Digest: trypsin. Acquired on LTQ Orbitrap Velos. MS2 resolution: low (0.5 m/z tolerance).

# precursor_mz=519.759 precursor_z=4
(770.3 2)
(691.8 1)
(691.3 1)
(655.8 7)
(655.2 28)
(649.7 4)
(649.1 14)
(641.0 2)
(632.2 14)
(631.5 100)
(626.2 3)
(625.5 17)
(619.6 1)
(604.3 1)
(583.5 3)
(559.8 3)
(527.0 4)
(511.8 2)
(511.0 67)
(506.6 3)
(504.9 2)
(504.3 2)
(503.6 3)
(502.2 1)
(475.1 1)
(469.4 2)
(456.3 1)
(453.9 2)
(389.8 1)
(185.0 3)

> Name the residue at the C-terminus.
Arginine, symbol R.

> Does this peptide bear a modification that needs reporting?
No, nothing to report.

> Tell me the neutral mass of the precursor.
With 1.00728 as the proton mass, (m/z − 1.00728) × 4 = 2075.007 Da.

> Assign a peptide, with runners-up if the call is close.
LASQHGTTDLFSTLEHYR, probability 99%

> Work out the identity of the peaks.
185.0 b2; 527.0 y8^2; 559.8 y14^3; 583.5 y9^2; 625.5 y16-H2O^3; 631.5 y16^3; 632.2 y10-H2O^2 or y10-NH3^2; 641.0 y10^2; 649.1 y17-H2O^3; 655.2 y17^3